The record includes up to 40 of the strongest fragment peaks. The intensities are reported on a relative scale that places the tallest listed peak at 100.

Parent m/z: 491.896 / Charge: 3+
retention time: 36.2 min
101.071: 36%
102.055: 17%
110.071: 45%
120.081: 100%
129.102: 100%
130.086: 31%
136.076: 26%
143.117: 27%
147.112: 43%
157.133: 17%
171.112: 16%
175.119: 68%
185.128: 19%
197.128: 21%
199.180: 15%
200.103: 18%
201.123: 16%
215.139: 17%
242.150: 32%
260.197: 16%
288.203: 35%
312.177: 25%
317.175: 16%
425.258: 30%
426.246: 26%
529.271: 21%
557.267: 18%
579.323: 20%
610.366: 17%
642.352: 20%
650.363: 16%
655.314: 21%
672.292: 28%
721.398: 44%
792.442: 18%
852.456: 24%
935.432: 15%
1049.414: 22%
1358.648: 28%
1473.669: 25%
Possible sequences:
1) DGERVDFDDIHR, probability 0.99
Formula: C61H92N20O23 | Matched intensity: 39% | Backbone bonds with an ion: 7 of 11 | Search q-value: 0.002 | Precursor neutral mass: 1472.666 Da | Cleavage: one end was not made by the enzyme | Order not shown by the fragments: G2-V5
Peaks accounted for: 102.055 (imm. E); 110.071 (imm. H); 120.081 (imm. F); 175.119 (y1+); 312.177 (y2+); 425.258 (y3+); 529.271 (a5+); 557.267 (b5+); 655.314 (y5+); 672.292 (b6+); 1049.414 (b9+); 1358.648 (y11+); 1473.669 (prec+)

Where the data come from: The sample under study is from Mus musculus. Sample details: material: heart. Proteins were proteolysed with trypsin. Spectra from Q Exactive.